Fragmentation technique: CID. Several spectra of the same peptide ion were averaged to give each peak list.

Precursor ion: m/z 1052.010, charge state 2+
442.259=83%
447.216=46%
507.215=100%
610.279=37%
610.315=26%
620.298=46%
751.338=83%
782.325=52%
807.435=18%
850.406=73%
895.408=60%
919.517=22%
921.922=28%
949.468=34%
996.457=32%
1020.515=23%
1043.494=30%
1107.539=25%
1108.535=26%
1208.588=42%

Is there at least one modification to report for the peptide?
None.

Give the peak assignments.
507.215 -> y5, 620.298 -> y6 +I, 751.338 -> y7 +M, 850.406 -> y8 +V, 949.468 -> y9 +V, 1020.515 -> y10 +A, 1107.539 -> y11 +S, 1208.588 -> y12 +T, 921.922 -> y18^2, 447.216 -> b4, 610.279 -> b5 +Y, 782.325 -> b7 +GD, 895.408 -> b8 +I, 996.457 -> b9 +T, 1043.494 -> parent-NH3^2, 1108.535 -> y11 M+1

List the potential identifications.
1) IFGEYGDITSAVVMIGMDGK [very strong, 99%]

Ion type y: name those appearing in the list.
y5, y6, y7, y8, y9, y10, y11, y12 and y18.

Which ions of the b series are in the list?
b4, b5, b7, b8 and b9.